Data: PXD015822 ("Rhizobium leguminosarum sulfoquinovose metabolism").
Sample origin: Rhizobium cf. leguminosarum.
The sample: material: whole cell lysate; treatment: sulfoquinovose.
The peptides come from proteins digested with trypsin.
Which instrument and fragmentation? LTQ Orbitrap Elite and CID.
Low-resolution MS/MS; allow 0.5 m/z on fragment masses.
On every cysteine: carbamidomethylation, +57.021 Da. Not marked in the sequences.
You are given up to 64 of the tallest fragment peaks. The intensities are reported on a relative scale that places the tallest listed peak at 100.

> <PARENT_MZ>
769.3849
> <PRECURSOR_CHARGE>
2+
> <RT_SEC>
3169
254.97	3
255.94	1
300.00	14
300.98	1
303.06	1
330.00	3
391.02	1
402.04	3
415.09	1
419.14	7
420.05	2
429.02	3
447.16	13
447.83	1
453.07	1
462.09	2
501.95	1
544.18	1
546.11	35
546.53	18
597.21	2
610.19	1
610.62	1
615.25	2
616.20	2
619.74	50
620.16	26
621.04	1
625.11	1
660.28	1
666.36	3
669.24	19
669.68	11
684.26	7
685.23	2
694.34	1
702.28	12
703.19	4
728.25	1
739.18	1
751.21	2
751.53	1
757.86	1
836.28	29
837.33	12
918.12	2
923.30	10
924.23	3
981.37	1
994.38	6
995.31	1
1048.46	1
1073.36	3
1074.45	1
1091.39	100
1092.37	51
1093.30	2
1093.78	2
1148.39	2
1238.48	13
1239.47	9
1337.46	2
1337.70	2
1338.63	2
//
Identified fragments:
1091.39  y11
1092.37  y11 isotope
619.74  y12++
546.11  y11++
836.28  y8
669.24  y13++
300.00  b3
1238.48  y12
447.16  b4
837.33  y8 isotope
702.28  b7
923.30  y9
1239.47  y12 isotope
419.14  a4
684.26  b7-H2O
994.38  y10
703.19  b7 isotope
1073.36  y11-H2O
924.23  y9 isotope
429.02  b4-H2O
1337.46  y13
685.23  b7-H2O isotope
615.25  b6
995.31  y10 isotope
Top candidate: TVVFPASPGGYASER
Chance of being right: 99%
Next best: none
Mods: none | Formula: C69H104N18O22 | Calculated mass: 1536.7573 Da | Intensity explained: 78% | Bond coverage: 6 of 14 | Order not shown by the fragments: T1-V2, P8-R15